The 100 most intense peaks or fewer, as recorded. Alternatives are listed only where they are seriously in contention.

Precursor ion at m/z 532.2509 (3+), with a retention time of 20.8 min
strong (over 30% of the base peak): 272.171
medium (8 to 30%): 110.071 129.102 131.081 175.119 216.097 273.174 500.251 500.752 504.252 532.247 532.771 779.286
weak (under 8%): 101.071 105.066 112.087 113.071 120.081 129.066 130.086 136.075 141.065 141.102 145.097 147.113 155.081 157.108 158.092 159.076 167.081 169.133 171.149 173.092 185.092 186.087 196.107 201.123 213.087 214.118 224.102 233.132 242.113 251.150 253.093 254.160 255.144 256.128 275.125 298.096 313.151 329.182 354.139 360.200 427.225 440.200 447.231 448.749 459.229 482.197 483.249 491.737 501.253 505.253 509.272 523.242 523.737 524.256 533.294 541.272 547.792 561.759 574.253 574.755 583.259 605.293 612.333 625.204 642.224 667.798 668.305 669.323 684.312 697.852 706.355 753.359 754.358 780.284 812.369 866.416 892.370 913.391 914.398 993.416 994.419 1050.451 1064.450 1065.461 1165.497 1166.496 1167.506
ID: GTTATLHC(+57.02)GATHDPR (0.99)
Modifications: carbamidomethylation on C8
Monoisotopic mass: 1593.7318 Da
Matched intensity: 49%
Cleavages seen: 7 of 14
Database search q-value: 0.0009
Precursor neutral mass: 1593.731 Da
Order not fixed by the main ion series: G1-T2, T3-L6, G9-T11, H12-D13
Annotated peaks: int(GA-CO) (101.071), imm. H (110.071), imm. R-NH3 (112.087), int(GA) (129.066), a2 (131.081), b2-H2O (141.065), int(TA-CO) (145.097), int(TA-H2O) (155.081), y1-H2O (157.108), y1-NH3 (158.092), b2 (159.076), int(TA) (173.092), y1 (175.119), int(DP-CO) (185.092), int(DP) (213.087), b3-H2O (242.113), int(LH) (251.150), int(HD) (253.093), y2-H2O (254.160), y2-NH3 (255.144), y2 (272.171), y2 isotope (273.174), int(HC(+57.02)) (298.096), int(THD) (354.139), y4 (524.256), precursor+++ (532.247), y7 (753.359), y7 isotope (754.358), y8 (913.391), y8 isotope (914.398), y9 (1050.451)

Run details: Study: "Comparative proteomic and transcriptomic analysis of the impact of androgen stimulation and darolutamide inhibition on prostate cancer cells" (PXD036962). The biological source of the sample is Homo sapiens. Experimental condition: strain: VCaP; material: prostate cancer cell line. The proteins had been digested by trypsin. Instrument = Q Exactive Plus; fragmentation = HCD.